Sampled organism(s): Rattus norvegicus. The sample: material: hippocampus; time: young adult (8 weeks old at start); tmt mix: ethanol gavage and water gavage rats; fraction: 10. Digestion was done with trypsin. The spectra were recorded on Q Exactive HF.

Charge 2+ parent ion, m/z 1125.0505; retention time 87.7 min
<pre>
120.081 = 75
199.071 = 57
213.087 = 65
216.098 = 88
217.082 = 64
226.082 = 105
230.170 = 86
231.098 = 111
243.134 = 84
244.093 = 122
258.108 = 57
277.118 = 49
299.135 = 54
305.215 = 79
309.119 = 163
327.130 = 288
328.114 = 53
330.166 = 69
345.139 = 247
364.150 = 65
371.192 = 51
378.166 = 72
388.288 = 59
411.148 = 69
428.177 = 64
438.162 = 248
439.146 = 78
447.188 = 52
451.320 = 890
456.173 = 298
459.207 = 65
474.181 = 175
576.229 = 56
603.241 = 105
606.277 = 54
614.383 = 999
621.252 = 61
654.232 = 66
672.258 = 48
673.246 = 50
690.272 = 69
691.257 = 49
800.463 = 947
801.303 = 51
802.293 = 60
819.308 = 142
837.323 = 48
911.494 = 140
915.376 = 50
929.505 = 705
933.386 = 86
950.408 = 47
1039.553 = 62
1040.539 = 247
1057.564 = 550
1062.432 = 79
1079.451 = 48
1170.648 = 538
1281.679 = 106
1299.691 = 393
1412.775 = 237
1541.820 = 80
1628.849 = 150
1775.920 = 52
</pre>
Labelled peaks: immonium F at 120.081, int SE-H2O at 199.071, int TE-H2O at 213.087, a2 at 216.098, int SE at 217.082, b2-H2O at 226.082, int TE at 231.098, int EL at 243.134, b2 at 244.093, int QE at 258.108, int EF at 277.118, tag ion at 305.215, b3-H2O at 327.130, b3-NH3 at 328.114, int SEL at 330.166, b3 at 345.139, int EFS at 364.150, int ELQ at 371.192, int TEF at 378.166, y1 at 451.320, b4-H2O at 456.173, int SELE at 459.207, b4 at 474.181, b5-H2O at 603.241, y2 at 614.383, b5 at 621.252, b6-H2O at 690.272, b6-NH3 at 691.257, y3 at 800.463, b7-H2O at 819.308, b7 at 837.323, y4-H2O at 911.494, y4 at 929.505, b8-NH3 at 933.386, b8 at 950.408, y5-H2O at 1039.553, y5-NH3 at 1040.539, y5 at 1057.564, b9-NH3 at 1062.432, b9 at 1079.451, y6 at 1170.648, y7-H2O at 1281.679, y7 at 1299.691, y8 at 1412.775, y9 at 1541.820, y10 at 1628.849, y11 at 1775.920
Peptide call: ENTEFSELELQEWYK[+304.2071]
Certainty: 99%
PTMs: a TMTpro tag on K15; Error: +0.2 ppm; Matched intensity: 88%; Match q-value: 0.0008; Order taken from the database: E1-N2